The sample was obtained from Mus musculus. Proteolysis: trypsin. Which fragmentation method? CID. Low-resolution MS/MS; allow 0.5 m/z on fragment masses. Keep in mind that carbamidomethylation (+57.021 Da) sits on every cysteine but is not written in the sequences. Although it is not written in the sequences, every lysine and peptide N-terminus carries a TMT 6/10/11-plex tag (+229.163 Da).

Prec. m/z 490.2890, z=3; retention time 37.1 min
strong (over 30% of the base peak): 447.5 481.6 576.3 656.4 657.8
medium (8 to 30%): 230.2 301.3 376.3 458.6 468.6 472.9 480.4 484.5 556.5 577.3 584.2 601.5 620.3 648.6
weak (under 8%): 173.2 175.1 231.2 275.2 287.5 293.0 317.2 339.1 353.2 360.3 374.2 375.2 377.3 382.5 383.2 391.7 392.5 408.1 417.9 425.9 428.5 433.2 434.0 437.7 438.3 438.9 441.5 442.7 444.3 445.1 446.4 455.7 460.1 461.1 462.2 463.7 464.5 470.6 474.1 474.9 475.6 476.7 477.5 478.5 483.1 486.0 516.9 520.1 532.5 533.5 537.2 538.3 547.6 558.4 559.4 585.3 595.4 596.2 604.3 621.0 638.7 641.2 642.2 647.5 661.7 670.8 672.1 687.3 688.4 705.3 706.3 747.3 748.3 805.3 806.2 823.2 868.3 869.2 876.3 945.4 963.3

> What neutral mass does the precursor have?
1467.845 Da [(m/z − 1.00728) × 3].

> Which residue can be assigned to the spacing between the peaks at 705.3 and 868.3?
The gap comes to 163.0. The residue that fits is tyrosine (Y), residue mass 163.1.

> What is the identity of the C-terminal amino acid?
The residue is lysine (K).

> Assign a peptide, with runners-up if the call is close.
SQRYESLK
Match confidence: 99%
Other candidates: none

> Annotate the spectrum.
{"301.3": "b3++", "317.2": "b1", "376.3": "y1", "377.3": "y1 iso1", "445.1": "b2", "447.5": "b5++", "484.5": "prec-H2O+++", "559.4": "y3-NH3", "576.3": "y3", "577.3": "y3 iso1", "584.2": "b3-NH3", "585.3": "b3-NH3 iso1", "601.5": "b3", "705.3": "y4", "706.3": "y4 iso1", "868.3": "y5", "869.2": "y5 iso1"}

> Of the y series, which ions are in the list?
y1, y3, y4 and y5.

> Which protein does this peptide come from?
Large ribosomal subunit protein eL29 (Rpl29, P47915), residues 26 to 33 (other genes whose proteins hold it: 1).

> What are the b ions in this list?
b1, b2, b3 and b5.